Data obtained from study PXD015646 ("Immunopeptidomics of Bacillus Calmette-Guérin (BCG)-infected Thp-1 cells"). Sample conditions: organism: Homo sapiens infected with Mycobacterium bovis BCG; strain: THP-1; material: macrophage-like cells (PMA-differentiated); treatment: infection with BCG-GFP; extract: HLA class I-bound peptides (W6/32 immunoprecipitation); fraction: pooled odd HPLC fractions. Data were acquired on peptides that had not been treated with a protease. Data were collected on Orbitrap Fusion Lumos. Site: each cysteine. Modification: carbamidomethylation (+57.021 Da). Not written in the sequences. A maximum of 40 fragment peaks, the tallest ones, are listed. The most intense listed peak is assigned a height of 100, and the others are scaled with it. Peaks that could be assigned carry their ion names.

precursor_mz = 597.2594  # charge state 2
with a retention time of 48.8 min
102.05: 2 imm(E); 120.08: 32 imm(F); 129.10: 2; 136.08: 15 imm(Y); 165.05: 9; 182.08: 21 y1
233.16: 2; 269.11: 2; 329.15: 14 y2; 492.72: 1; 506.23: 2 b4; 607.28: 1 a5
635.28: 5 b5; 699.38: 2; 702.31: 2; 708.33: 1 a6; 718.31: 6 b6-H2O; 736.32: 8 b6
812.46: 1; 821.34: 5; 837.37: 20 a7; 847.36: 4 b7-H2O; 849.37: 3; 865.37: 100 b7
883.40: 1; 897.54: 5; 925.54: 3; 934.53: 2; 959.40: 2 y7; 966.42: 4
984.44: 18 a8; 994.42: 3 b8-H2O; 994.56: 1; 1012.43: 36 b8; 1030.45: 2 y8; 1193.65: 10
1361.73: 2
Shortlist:
* YARDETEFY, high, 99%
Molecular formula: C54H72N12O19; Calculated mass: 1192.5037 Da; Precursor error: +0.5 ppm; Explained intensity: 83%; Bonds covered: 7 of 8; Protein: Large ribosomal subunit protein eL33 (RPL35A, P18077); Observed mass: 1192.504 Da; Order not shown by the fragments: R3-D4